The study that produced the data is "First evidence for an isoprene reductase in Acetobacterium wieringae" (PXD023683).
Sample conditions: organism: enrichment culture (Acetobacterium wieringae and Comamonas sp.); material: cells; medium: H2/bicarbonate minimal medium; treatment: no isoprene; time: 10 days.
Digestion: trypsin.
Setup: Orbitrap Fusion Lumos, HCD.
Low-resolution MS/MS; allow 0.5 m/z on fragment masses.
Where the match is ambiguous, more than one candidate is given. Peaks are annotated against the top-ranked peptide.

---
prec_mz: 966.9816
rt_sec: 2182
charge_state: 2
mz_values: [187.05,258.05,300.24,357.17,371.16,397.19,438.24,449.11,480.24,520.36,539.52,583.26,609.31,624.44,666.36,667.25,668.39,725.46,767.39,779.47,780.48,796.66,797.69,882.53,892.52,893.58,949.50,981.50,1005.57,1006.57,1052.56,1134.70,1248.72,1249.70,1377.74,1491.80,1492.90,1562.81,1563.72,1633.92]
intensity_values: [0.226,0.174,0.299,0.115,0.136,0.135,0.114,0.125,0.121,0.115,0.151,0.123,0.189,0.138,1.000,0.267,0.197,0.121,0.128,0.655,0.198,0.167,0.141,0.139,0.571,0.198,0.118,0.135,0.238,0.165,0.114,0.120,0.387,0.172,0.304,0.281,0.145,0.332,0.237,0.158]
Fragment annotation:
480.24 y4
609.31 y5 +E
666.36 y6 +G
779.47 y7 +I
892.52 y8 +I
1005.57 y9 +I
1134.70 y10 +E
1248.72 y11 +N
1377.74 y12 +E
1491.80 y13 +N
1562.81 y14 +A
1633.92 y15 +A
187.05 b2 +GE
300.24 b3 +L
371.16 b4 +A
780.48 y7 iso1
893.58 y8 iso1
1006.57 y9 iso1
1492.90 y13 iso1
1563.72 y14 iso1
First choice: GELAANENEIIIGEDFAK
Probability: 99%
Mods: none; Elemental formula: C84H133N21O31; Monoisotopic mass: 1931.9476 Da; Backbone bonds with an ion: 13 of 17; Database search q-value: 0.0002; Neutral mass: 1931.949 Da